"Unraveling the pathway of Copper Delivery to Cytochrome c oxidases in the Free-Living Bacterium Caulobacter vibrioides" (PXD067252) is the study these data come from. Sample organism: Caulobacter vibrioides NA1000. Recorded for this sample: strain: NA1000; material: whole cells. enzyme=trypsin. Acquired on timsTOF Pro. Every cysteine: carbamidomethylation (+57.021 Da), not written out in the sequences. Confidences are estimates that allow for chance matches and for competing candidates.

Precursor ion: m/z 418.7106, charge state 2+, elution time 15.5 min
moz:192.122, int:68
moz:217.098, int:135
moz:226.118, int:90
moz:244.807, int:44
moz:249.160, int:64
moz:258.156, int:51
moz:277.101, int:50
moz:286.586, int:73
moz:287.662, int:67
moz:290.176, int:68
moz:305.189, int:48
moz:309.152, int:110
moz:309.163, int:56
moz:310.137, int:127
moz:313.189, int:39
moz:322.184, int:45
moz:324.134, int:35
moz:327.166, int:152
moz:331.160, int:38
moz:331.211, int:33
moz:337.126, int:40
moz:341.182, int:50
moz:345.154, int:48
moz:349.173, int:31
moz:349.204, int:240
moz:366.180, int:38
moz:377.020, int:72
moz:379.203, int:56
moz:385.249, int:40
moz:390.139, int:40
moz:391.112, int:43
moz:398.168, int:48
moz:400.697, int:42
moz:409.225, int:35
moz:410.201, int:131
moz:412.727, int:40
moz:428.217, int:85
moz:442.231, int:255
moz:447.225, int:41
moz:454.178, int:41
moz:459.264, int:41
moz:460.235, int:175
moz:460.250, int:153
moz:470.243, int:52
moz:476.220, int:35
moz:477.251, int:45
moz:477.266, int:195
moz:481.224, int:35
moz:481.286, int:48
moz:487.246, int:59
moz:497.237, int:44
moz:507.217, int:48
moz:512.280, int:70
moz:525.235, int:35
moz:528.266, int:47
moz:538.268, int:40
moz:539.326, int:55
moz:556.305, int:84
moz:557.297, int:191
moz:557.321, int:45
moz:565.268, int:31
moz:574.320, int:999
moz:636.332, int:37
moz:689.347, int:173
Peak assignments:
349.204	y3 +TTK
477.266	y4 +Q
574.320	y5 +P
287.662	y5(2+)
689.347	y6 +D
460.235	y4-NH3
556.305	y5-H2O
557.297	y5-NH3
410.201	parent-NH3(2+)
226.118	int. PQ
327.166	int. PQT
331.160	int. QTT
Candidate sequences: {"FDPQTTK": 0.95}
PTMs: none; Chemical formula: C37H57N9O13; Calculated monoisotopic mass: 835.4076 Da; Error: -1.1 ppm; Share of listed intensity explained: 46%; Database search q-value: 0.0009; Protein: Cobaltochelatase subunit CobS (CCNA_03115, A0A0H3CCB1); Residues: 56-62; Species: Caulobacter vibrioides; Observed mass: 835.407 Da